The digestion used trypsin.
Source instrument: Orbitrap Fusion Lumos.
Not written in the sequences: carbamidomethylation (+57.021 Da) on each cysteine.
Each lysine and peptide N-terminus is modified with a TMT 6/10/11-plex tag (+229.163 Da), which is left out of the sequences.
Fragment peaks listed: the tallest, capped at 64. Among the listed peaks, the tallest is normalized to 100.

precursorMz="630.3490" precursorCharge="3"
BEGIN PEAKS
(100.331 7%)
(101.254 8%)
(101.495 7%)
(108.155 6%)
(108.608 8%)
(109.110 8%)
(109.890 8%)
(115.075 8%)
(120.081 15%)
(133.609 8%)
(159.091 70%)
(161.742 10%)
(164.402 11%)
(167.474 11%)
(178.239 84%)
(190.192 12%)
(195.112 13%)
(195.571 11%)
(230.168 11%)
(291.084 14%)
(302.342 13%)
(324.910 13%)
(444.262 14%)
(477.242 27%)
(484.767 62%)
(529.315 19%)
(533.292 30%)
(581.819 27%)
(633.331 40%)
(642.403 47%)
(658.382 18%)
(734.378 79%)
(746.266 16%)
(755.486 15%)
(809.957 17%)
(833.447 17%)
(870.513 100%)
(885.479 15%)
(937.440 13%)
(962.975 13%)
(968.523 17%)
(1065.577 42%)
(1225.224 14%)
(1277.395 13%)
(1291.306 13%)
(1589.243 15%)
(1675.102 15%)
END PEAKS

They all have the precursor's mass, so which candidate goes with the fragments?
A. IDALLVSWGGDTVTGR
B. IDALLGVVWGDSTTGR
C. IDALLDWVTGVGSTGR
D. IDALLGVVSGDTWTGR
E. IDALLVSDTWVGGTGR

(C)
b and y ion matches: 3 for A, 3 for B, 8 for C, 3 for D and 3 for E.

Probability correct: 99%
Assigned peaks:
* 870.513 = b6
* 734.378 = y8
* 159.091 = imm W
* 642.403 = b4
* 633.331 = y7
* 477.242 = y5
* 529.315 = b3
* 833.447 = y9
* 755.486 = b5
* 230.168 = whole tag